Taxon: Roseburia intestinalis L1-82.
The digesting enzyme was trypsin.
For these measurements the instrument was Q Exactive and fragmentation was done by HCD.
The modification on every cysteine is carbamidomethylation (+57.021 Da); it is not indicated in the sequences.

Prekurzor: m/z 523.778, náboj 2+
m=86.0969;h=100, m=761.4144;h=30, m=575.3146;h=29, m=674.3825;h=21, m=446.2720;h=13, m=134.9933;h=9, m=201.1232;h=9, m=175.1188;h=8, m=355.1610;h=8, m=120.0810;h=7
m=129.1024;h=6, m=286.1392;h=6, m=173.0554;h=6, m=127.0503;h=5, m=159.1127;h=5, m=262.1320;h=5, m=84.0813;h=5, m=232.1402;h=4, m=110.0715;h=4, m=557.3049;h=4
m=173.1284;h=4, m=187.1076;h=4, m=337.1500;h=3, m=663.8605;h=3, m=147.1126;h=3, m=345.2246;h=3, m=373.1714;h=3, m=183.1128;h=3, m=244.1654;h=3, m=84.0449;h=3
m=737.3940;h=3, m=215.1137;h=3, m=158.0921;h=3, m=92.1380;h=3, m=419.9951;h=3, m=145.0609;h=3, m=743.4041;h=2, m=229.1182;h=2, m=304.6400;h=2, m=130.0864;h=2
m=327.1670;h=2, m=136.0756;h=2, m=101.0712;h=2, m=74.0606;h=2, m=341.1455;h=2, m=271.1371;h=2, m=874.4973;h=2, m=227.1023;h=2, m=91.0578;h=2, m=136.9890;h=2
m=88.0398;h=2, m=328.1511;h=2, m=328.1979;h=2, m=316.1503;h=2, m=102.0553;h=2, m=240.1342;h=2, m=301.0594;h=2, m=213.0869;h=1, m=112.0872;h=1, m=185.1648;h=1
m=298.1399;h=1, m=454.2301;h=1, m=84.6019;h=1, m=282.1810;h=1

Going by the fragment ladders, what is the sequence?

Neutral mass 1045.541 Da (precursor m/z 523.778, 2+).

y ladder from the C-terminus, baseline water + proton = 19.018:
y1 175.1188: +156.1010 = R
y2 232.1402: +57.0214 = G
y3 345.2246: +113.0844 = L/I
y4 446.2720: +101.0474 = T
y5 575.3146: +129.0426 = E
y6 674.3825: +99.0679 = V
y7 761.4144: +87.0319 = S
y8 874.4973: +113.0829 = L/I
Gap from the last y ion to MH+: 172.05 = a gap, perhaps D + G

b ions: N-terminus first, starting mass one proton (1.007):
b2 173.0554: +172.0481 = a gap, perhaps D + G
b3 286.1392: +113.0838 = L/I
b4 373.1714: +87.0322 = S

These steps get as far as (172.0481 Da)LSVETLGR, leaving the gaps open. Read L as L or I.

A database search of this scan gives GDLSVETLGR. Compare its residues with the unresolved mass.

- GD: calculated 172.048, observed 172.0481
Total: 1045.540 Da calculated, 1045.541 Da from the precursor.

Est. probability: 99%
Fragment ions: 74.0606 Imm-T; 84.0449 Imm-E-H2O; 86.0969 Imm-L/I; 88.0398 Imm-D; 102.0553 Imm-E; 112.0872 Imm-R-NH3; 145.0609 a(2)+; 158.0921 y(1)-NH3+; 159.1127 internal SV-CO; 173.0554 b(2)+; 173.1284 internal LS-CO; 175.1188 y(1)+; 183.1128 internal LS-H2O; 187.1076 internal SV; 201.1232 internal LS; 215.1137 y(2)-NH3+; 229.1182 internal DL; 232.1402 y(2)+; 286.1392 b(3)+; 298.1399 internal DLS-H2O; 316.1503 internal DLS; 328.1979 y(3)-NH3+; 345.2246 y(3)+; 355.1610 b(4)-H2O+; 373.1714 b(4)+; 446.2720 y(4)+; 454.2301 b(5)-H2O+; 557.3049 y(5)-H2O+; 575.3146 y(5)+; 674.3825 y(6)+; 743.4041 y(7)-H2O+; 761.4144 y(7)+; 874.4973 y(8)+